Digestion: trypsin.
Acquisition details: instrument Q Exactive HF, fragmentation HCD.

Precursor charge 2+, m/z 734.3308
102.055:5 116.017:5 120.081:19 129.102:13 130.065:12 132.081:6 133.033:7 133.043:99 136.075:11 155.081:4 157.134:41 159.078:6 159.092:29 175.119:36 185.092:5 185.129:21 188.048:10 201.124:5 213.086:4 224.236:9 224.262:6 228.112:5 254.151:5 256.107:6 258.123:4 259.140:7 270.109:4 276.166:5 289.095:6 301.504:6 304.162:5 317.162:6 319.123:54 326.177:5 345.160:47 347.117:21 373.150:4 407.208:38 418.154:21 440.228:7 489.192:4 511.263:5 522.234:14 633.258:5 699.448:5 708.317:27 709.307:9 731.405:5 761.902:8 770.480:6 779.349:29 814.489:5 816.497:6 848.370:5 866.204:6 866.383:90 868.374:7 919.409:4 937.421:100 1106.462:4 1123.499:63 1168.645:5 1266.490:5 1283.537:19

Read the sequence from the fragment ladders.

The precursor at m/z 734.3308, charge 2+, has a neutral mass of 1466.647 Da.

y ladder from the C-terminus, baseline water + proton = 19.018:
y1 175.119: +156.101 = R
y2 276.166: +101.047 = T
y3 407.208: +131.042 = M
y4 522.234: +115.026 = D
y5 708.317: +186.083 = W
y6 779.349: +71.032 = A
y7 866.383: +87.034 = S
y8 937.421: +71.038 = A
y9 1123.499: +186.078 = W
y10 1283.537: +160.038 = C(+57.02)
The last y ion falls 184.12 short of MH+, which corresponds to a gap that fits A + L/I (order open)

With a proton (1.007) as the starting point, the b ladder from the N-terminus reads:
b2 185.129: +184.122 = a gap that fits A + L/I (order open)
b3 345.160: +160.031 = C(+57.02)

Combined: [184.122 Da]C[+57.0215]WASAWDMTR. These steps give only the mass of each gap.

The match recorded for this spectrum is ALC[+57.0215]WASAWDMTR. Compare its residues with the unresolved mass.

184.122: AL, 184.121 by calculation
Calculated mass 1466.643 Da; observed 1466.647 Da.

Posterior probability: 0.99
Peak annotations:
  175.12 y1+
  276.17 y2+
  407.21 y3+
  522.23 y4+
  708.32 y5+
  779.35 y6+
  866.38 y7+
  937.42 y8+
  1123.50 y9+
  1283.54 y10+
  185.13 b2+
  345.16 b3+
  259.14 y2-NH3+
  848.37 y7-H2O+
  919.41 y8-H2O+
  633.26 y10-H2O++
  157.13 a2+
  317.16 a3+
  159.08 int. AS
  258.12 int. WA
  319.12 int. C[+57.0215]W-CO
  347.12 int. C[+57.0215]W
  373.15 int. AWD
  418.15 int. C[+57.0215]WA
  133.04 imm. C(cam)
  159.09 imm. W